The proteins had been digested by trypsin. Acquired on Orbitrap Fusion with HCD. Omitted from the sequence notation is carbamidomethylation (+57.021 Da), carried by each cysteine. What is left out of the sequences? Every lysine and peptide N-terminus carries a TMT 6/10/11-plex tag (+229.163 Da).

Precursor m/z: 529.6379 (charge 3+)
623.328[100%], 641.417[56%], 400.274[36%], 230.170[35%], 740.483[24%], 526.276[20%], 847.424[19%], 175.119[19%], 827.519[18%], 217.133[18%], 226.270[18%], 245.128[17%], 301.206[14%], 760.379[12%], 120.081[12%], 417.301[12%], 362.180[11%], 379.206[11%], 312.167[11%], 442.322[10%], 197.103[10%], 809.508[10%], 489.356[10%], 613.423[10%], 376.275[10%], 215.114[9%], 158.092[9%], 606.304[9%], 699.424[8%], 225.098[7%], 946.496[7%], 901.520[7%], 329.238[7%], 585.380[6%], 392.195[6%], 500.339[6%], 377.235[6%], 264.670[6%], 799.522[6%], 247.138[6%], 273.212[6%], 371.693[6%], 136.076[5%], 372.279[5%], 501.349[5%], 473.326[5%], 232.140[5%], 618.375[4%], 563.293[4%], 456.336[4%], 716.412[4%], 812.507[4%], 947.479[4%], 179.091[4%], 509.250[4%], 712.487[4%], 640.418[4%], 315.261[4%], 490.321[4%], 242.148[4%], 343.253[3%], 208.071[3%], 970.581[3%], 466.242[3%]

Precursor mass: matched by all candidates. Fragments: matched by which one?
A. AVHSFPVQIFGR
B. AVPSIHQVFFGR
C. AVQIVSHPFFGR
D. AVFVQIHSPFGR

Answer: C
Totals of matched b and y ions: 5 for A, 6 for B, 14 for C and 6 for D.

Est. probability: 0.99
Identified fragments: 120.081 imm F; 158.092 y1-NH3; 175.119 y1; 197.103 internal SH-CO; 215.114 y2-NH3; 217.133 internal PF-CO; 225.098 internal SH; 230.170 cleaved tag; 232.140 y2; 242.148 internal QI; 245.128 internal PF; 273.212 a1; 301.206 b1; 312.167 y5++; 362.180 y3-NH3; 372.279 a2; 379.206 y3; 392.195 internal PFF; 400.274 b2; 500.339 a3; 509.250 y4-NH3; 526.276 y4; 606.304 y5-NH3; 613.423 a4; 623.328 y5; 641.417 b4; 712.487 a5; 740.483 b5; 760.379 y6; 799.522 a6; 809.508 b6-H2O; 827.519 b6; 847.424 y7; 946.496 y8